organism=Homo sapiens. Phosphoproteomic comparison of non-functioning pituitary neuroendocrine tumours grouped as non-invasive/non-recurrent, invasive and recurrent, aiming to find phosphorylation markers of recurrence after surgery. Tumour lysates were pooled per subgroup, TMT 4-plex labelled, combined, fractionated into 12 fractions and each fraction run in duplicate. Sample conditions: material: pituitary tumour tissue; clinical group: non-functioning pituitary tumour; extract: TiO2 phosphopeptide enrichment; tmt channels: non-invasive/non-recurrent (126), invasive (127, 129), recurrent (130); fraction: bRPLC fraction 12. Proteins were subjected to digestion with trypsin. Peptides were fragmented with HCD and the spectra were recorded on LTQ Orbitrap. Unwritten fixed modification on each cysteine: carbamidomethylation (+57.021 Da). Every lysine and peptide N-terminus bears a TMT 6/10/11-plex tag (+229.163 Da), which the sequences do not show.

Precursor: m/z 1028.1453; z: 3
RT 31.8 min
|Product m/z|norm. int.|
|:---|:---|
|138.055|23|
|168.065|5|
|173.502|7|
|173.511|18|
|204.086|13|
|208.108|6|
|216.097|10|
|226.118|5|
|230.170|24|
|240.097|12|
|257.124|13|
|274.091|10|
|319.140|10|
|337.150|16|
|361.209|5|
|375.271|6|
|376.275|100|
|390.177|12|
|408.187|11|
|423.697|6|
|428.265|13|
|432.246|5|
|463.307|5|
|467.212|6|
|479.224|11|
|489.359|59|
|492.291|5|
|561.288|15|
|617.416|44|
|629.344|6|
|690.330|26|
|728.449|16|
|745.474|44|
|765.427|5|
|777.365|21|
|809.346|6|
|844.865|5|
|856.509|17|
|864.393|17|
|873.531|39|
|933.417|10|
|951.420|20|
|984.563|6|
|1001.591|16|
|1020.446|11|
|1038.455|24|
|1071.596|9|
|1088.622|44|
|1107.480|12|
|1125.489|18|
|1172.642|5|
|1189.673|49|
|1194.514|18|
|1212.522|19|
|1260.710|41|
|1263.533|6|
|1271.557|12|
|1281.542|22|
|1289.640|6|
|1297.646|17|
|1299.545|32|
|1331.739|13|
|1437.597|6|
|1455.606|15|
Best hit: MAEESSSSSSSSS(ph)PTAATSQQQQLK
Confidence: 85%
Could also be: MAEESSSSSSSS(ph)SPTAATSQQQQLK (confidence 10%)
Mods: phosphorylation on S13 | Calculated mass: 3081.4215 Da | Precursor mass error: -2.4 ppm | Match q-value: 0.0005 | From protein: Cullin-4B (CUL4B, Q13620) | Location: 134-158 | Organism: Homo sapiens | Measured neutral mass: 3081.414 Da
Matched peaks, taking the likeliest candidate:
376.275 y1
489.359 y2
617.416 y3
745.474 y4
873.531 y5
1001.591 y6
1088.622 y7
1189.673 y8
1260.710 y9
1331.739 y10
765.427 y12^2
361.209 b1
432.246 b2
561.288 b3
690.330 b4
777.365 b5
864.393 b6
951.420 b7
1038.455 b8
1125.489 b9
1212.522 b10
1299.545 b11
728.449 y4-NH3
856.509 y5-NH3
984.563 y6-NH3
1071.596 y7-NH3
1172.642 y8-NH3
933.417 b7-H2O
1020.446 b8-H2O
1107.480 b9-H2O
1194.514 b10-H2O
1281.542 b11-H2O
1455.606 b13-H3PO4
1271.557 a11
216.097 SQ internal
257.124 QQ internal
230.170 cleaved tag